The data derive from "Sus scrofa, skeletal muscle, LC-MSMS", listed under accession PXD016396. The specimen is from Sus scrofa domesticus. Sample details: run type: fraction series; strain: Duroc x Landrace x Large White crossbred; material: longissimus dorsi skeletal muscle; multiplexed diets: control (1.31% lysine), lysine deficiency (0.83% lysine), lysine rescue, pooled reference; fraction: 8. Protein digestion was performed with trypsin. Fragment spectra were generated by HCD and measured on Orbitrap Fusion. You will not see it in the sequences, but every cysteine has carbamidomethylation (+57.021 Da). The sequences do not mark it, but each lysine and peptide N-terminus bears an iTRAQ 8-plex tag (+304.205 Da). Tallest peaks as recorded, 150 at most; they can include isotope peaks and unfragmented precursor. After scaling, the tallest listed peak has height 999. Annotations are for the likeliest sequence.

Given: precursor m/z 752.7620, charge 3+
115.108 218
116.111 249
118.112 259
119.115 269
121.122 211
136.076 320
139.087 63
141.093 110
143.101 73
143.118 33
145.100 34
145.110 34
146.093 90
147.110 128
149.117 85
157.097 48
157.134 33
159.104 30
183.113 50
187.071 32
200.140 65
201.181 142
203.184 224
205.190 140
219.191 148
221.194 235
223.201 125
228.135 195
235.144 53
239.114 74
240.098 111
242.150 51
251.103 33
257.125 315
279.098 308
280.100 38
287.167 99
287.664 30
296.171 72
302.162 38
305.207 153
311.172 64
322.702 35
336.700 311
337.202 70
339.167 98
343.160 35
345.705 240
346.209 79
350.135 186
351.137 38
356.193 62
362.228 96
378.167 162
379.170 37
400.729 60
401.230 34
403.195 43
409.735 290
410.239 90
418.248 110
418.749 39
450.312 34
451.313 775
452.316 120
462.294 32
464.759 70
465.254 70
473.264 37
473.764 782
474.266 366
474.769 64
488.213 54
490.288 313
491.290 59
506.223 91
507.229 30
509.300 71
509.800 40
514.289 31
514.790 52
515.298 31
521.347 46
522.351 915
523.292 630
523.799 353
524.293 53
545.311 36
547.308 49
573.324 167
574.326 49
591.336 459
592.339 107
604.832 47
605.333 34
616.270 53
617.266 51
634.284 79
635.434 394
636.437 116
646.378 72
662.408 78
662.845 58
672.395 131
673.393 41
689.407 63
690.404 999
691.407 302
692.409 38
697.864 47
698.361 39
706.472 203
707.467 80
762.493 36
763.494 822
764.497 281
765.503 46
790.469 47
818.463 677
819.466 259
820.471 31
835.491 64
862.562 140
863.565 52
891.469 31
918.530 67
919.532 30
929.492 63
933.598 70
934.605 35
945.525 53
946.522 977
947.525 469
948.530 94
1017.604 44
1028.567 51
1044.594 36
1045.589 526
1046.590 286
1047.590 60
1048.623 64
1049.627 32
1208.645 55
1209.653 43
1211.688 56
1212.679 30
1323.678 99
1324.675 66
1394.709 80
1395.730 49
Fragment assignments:
  451.313 y1
  522.351 y2
  635.434 y3
  706.472 y4
  763.494 y5
  862.562 y6
  933.598 y7
  1048.623 y8
  1211.688 y9
  362.228 b1
  490.288 b2
  591.336 b3
  690.404 b4
  818.463 b5
  946.522 b6
  1045.589 b7
  1208.645 b8
  1323.678 b9
  1394.709 b10
  473.264 b2-NH3
  573.324 b3-H2O
  672.395 b4-H2O
  929.492 b6-NH3
  1028.567 b7-NH3
  462.294 a2
  662.408 a4
  790.469 a5
  918.530 a6
  157.097 internal-VG
  187.071 internal-N(+0.98)A
  200.140 internal-VQ-CO
  228.135 internal-VQ
  242.150 internal-GAL
  251.103 internal-YN(+0.98)-CO
  257.125 internal-QQ
  279.098 internal-YN(+0.98)
  343.160 internal-N(+0.98)AVG
  350.135 internal-YN(+0.98)A
  356.193 internal-VQQ
  506.223 internal-QVYN(+0.98)
  136.076 immonium Y
  115.108 tag reporter
  116.111 tag reporter
  118.112 tag reporter
  119.115 tag reporter
  121.122 tag reporter
  280.100 internal-YN(+0.98) iso1
  351.137 internal-YN(+0.98)A iso1
  452.316 y1 iso1
  491.290 b2 iso1
  507.229 internal-QVYN(+0.98) iso1
  574.326 b3-H2O iso1
  592.339 b3 iso1
  636.437 y3 iso1
  673.393 b4-H2O iso1
  691.407 b4 iso1
  692.409 b4 iso2
  764.497 y5 iso1
  765.503 y5 iso2
  819.466 b5 iso1
  820.471 b5 iso2
  863.565 y6 iso1
  919.532 a6 iso1
  934.605 y7 iso1
  947.525 b6 iso1
  948.530 b6 iso2
  1046.590 b7 iso1
  1047.590 b7 iso2
  1049.627 y8 iso1
  1209.653 b8 iso1
  1324.675 b9 iso1
What it could be:
#1 GQTVQQVYN(+0.98)AVGALAK: 0.99
Mods: deamidation on N9
Theoretical neutral mass: 2255.2735 Da
Explained intensity: 64%
Measured neutral mass: 2255.264 Da
Residues whose order the peaks leave open: none